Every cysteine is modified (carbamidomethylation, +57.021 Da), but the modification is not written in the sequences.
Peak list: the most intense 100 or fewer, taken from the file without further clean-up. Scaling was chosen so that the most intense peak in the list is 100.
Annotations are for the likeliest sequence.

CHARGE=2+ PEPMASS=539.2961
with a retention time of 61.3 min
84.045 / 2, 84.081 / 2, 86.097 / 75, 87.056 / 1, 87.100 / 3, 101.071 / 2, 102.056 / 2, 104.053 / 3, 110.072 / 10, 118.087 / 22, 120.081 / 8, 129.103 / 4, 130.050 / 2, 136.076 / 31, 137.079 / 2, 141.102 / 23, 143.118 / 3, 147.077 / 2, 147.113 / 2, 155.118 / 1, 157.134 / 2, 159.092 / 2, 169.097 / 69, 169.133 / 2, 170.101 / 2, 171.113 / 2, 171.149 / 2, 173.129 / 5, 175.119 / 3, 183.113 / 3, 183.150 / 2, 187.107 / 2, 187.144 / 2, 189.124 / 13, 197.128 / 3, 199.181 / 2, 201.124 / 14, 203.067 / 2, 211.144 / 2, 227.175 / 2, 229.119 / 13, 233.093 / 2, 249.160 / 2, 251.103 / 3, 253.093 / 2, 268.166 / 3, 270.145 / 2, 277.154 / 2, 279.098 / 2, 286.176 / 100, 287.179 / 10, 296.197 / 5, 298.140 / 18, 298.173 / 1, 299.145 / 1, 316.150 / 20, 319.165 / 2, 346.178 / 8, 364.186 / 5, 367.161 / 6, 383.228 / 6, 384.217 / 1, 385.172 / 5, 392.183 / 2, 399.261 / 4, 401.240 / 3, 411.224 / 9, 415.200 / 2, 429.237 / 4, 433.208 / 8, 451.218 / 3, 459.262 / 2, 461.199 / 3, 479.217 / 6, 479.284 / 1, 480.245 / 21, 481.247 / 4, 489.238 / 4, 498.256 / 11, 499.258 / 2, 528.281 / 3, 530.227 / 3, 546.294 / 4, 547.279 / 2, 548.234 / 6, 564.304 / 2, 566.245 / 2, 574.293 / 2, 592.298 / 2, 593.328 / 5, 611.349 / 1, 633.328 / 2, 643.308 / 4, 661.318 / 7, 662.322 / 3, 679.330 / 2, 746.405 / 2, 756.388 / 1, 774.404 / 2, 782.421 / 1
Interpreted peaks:
m/z 86.097: imm L/I
m/z 87.100: imm L/I+i
m/z 118.087: y1
m/z 136.076: imm Y
m/z 137.079: imm Y+i
m/z 141.102: internal-PA-CO
m/z 169.097: internal-PA
m/z 170.101: internal-PA+i
m/z 171.113: y2-H2O
m/z 183.150: internal-IP-CO
m/z 189.124: y2
m/z 201.124: a2
m/z 203.067: internal-DS
m/z 211.144: internal-IP
m/z 229.119: b2
m/z 233.093: internal-YS-H2O
m/z 249.160: internal-LY-CO
m/z 251.103: internal-YS
m/z 268.166: y3-H2O
m/z 277.154: internal-LY
m/z 286.176: y3
m/z 287.179: y3+i
m/z 298.140: b3-H2O
m/z 298.173: internal-SIP
m/z 299.145: b3-H2O+i
m/z 316.150: b3
m/z 346.178: internal-SLY-H2O
m/z 364.186: internal-SLY
m/z 399.261: y4
m/z 401.240: a4
m/z 411.224: b4-H2O
m/z 429.237: b4
m/z 451.218: internal-SLYS
m/z 479.217: internal-DSLY
m/z 564.304: a5
m/z 574.293: b5-H2O
m/z 592.298: b5
m/z 661.318: b6-H2O
m/z 662.322: b6-H2O+i
m/z 679.330: b6
m/z 774.404: b7-H2O
First choice: IDSLYSIPAV (high, 99%)
Formula: C50H80N10O16
Cleavages seen: 8 of 9
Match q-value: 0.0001
Source protein: Uncharacterized protein (GPY51_07830, A0A6L9JPW6)
Protein positions: 83-92

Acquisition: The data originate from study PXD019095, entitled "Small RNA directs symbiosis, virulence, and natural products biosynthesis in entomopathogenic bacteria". In terms of species, the sample is from Photorhabdus laumondii. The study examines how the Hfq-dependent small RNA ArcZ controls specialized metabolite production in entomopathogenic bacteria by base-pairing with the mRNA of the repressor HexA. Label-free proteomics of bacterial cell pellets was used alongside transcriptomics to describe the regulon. Peptides were generated by digestion with trypsin. Instrument = Q Exactive.